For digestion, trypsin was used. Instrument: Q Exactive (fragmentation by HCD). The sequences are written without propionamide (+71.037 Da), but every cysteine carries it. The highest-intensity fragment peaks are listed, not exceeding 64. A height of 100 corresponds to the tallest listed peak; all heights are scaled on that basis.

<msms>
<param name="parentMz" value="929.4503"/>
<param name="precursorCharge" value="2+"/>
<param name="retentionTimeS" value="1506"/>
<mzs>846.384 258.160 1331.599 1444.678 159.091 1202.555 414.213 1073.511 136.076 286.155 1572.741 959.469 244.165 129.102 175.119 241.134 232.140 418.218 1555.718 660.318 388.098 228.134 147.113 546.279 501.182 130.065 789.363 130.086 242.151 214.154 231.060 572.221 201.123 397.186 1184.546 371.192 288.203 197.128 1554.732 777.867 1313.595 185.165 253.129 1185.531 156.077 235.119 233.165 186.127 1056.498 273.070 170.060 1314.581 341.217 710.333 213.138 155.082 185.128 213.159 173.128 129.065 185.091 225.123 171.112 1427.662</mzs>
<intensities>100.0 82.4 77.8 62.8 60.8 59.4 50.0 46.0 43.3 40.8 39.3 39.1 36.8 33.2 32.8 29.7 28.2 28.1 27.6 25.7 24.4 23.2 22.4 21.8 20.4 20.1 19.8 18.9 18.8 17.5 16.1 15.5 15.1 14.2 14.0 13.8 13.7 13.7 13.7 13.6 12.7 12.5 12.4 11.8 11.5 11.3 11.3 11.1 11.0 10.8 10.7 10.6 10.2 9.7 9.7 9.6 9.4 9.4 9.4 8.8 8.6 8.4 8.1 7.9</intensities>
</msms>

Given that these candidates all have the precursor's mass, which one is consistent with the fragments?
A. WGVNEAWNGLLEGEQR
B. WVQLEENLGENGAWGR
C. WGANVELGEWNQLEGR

B, i.e. WVQLEENLGENGAWGR. Looking at matched b and y ions, we get 2 for A, 15 for B and 2 for C.

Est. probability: 0.99
Peak labels:
mz,ion
175.119,y_1
232.140,y_2
418.218,y_3
546.279,y_5
660.318,y_6
789.363,y_7
846.384,y_8
959.469,y_9
1073.511,y_10
1202.555,y_11
1331.599,y_12
1444.678,y_13
1572.741,y_14
286.155,b_2
414.213,b_3
1184.546,y_11-18
1185.531,y_11-17
1313.595,y_12-18
1314.581,y_12-17
1427.662,y_13-17
1554.732,y_14-18
1555.718,y_14-17
777.867,y_14-18^2
397.186,b_3-17
258.160,a_2
129.065,internal GA
171.112,internal LG
214.154,internal QL-28
228.134,internal VQ
242.151,internal QL
341.217,internal VQL
371.192,internal QLE
159.091,imm. W